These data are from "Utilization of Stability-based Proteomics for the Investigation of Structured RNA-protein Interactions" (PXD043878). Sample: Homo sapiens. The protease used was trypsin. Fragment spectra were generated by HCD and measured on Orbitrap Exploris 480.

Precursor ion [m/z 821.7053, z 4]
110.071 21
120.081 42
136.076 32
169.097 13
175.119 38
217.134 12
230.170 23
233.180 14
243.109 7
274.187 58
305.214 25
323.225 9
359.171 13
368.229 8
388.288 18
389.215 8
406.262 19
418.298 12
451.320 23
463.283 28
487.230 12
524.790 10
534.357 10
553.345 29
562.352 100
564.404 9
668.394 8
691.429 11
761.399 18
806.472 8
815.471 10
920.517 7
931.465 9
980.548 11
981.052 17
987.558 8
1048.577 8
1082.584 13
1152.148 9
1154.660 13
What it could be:
#1 [TMTpro]-SAVPFNQYLPNK[TMTpro]SNQTAYVPAPLR (90%)
Formula: C138[13C]14H237N35[15N]4O41; Calculated monoisotopic mass: 3282.8010 Da; Share of listed intensity explained: 57%; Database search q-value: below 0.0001; Source protein: LIM and calponin homology domains-containing protein 1 (LIMCH1, Q9UPQ0); Species: Homo sapiens; Residues the ladder does not order: S1-A2, P4-F5, Y8-L9, P10-Q15, T16-A17, Y18-V19, P20-L23
Interpreted peaks: 120.08 = imm(F), 136.08 = imm(Y), 169.10 = int(PA), 175.12 = y1, 243.11 = int(NQ), 305.21 = intact tag, 359.17 = int(PFN), 368.23 = y3-NH3, 463.28 = b2, 487.23 = int(PFNQ), 534.36 = a3, 553.35 = y5, 562.35 = b3, 806.47 = b5, 815.47 = y7, 920.52 = b6, 980.55 = y15^2+, 981.05 = y15^2+ 13C, 987.56 = y9, 1048.58 = b7